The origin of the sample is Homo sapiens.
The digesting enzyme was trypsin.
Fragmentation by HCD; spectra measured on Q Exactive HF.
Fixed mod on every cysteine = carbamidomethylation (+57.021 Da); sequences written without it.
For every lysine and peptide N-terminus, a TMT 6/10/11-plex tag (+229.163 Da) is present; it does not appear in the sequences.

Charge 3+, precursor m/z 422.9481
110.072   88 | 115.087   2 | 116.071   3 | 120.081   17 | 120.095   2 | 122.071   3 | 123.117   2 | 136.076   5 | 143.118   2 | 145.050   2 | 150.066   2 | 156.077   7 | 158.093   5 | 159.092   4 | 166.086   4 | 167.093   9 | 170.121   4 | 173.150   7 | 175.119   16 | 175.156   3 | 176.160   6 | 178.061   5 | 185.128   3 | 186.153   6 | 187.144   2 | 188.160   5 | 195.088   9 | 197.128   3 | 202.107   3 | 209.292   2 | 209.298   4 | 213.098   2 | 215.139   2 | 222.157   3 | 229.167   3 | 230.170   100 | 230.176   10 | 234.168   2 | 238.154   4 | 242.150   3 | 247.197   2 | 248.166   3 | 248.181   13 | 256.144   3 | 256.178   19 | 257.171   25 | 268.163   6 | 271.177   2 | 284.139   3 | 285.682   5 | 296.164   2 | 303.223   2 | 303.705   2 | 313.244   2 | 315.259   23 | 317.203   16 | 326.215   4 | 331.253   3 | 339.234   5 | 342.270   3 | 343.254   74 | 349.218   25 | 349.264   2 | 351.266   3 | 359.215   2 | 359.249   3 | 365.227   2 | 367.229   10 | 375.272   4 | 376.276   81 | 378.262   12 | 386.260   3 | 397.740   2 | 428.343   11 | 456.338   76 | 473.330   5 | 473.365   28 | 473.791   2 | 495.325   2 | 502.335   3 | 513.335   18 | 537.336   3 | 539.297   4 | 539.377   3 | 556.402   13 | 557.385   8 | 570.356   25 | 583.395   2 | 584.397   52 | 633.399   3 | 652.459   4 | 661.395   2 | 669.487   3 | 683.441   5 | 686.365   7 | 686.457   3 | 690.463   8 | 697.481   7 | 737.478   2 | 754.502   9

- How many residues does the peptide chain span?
  Number of residues: 7.

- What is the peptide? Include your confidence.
  LLQLGHK - very high

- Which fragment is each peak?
  110.072 = Imm-H, 167.093 = internal GH-CO, 195.088 = internal GH, 230.170 = whole tag, 242.150 = internal LQ, 257.171 = y2++, 285.682 = y3++, 315.259 = a1, 343.254 = b1, 359.249 = y1-NH3, 376.276 = y1, 397.740 = y5-NH3++, 428.343 = a2, 456.338 = b2, 495.325 = y2-H2O, 513.335 = y2, 556.402 = a3, 570.356 = y3, 584.397 = b3, 669.487 = a4, 683.441 = y4, 697.481 = b4, 737.478 = b5-NH3, 754.502 = b5

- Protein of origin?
  PH domain leucine-rich repeat-containing protein phosphatase 1 (PHLPP1, O60346), residues 234 to 240.

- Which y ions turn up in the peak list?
  y1, y2, y3 and y4.